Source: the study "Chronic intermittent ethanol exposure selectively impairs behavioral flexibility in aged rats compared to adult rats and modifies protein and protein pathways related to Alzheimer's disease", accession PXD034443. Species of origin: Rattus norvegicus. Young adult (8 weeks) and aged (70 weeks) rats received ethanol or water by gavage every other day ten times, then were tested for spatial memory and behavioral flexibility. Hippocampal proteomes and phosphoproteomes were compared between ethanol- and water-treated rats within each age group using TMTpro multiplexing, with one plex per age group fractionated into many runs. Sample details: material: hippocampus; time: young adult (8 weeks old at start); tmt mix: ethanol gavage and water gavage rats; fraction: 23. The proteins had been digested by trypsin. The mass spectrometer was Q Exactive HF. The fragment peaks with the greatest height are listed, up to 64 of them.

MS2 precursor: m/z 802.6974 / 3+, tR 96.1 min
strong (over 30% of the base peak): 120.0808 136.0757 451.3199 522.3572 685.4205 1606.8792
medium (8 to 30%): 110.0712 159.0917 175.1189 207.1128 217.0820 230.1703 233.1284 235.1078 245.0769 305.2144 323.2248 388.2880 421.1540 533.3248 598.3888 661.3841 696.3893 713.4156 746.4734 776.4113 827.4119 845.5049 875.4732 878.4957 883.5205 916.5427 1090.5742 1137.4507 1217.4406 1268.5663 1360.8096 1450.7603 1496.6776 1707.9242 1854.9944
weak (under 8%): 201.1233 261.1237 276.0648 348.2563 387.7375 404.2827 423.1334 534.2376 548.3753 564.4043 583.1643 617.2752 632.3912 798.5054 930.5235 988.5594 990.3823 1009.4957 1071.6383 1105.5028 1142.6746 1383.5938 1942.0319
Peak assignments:
mz,ion
451.3199,y1 +K[TMTpro]
522.3572,y2 +A
685.4205,y3 +Y
798.5054,y4 +L
245.0769,b2 +DE
217.0820,a2
207.1128,internal YA-CO
233.1284,internal PY-CO
235.1078,internal YA
261.1237,internal PY
276.0648,internal C[Carbamidomethyl]D
421.1540,internal PYC[Carbamidomethyl]
423.1334,internal FC[Carbamidomethyl]D
534.2376,internal PYC[Carbamidomethyl]L
583.1643,internal C[Carbamidomethyl]FC[Carbamidomethyl]D
120.0808,F immonium
136.0757,Y immonium
305.2144,intact tag
Proposed peptide: DEFPYC[Carbamidomethyl]LTC[Carbamidomethyl]FC[Carbamidomethyl]DLYAK[TMTpro]
Reliability: 0.85
Runners-up: n/a
Elemental formula: C102[13C]7H157N21[15N]2O32S3; Precursor error: +0.0 ppm; Intensity explained: 52%; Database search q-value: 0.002; From protein: Four and a half LIM domains protein 2 (Fhl2, O35115); Protein positions: 204-219; Organism: Rattus norvegicus; Neutral mass: 2405.070 Da